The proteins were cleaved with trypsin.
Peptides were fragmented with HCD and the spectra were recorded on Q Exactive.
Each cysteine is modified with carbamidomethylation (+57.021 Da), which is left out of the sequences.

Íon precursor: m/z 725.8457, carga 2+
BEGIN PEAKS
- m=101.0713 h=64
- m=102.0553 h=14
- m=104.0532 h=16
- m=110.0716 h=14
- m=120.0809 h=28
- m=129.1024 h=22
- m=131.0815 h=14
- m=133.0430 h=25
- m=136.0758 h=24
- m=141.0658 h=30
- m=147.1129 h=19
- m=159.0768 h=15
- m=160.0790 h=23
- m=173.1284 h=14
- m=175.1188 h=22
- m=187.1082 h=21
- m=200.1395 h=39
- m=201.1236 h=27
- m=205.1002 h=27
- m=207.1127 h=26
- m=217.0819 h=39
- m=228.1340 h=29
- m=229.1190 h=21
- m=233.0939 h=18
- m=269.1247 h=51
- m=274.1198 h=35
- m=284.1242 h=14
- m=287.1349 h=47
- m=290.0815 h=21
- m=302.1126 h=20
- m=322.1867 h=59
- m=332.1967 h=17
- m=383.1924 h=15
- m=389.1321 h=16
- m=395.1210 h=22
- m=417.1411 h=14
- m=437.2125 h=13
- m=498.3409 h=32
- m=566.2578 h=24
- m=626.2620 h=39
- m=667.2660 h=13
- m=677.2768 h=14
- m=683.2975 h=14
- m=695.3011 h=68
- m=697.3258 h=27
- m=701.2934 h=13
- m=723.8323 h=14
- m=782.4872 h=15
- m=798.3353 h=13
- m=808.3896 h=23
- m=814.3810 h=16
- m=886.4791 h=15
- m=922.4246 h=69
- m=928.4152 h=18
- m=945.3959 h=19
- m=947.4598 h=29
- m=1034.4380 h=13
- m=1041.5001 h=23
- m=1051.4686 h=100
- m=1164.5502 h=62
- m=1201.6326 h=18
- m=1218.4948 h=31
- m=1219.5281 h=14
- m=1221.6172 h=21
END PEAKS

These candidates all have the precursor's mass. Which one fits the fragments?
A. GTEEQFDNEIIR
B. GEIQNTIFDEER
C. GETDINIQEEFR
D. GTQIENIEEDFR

Option D. b and y ions matched to peaks: 3 for A, 4 for B, 3 for C and 12 for D.

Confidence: 0.99
Marked peaks:
ion	m/z
imm(Q)	101.07
imm(E)	102.06
imm(F)	120.08
a2	131.08
b2-H2O	141.07
b2	159.08
y1	175.12
int(NI-CO)	200.14
int(NI)	228.13
b3-H2O	269.12
b3	287.13
y2	322.19
b4-NH3	383.19
y3	437.21
y4	566.26
y5	695.30
y11^2	697.33
y6	808.39
y7	922.42
y8-NH3	1034.44
y8	1051.47
y9	1164.55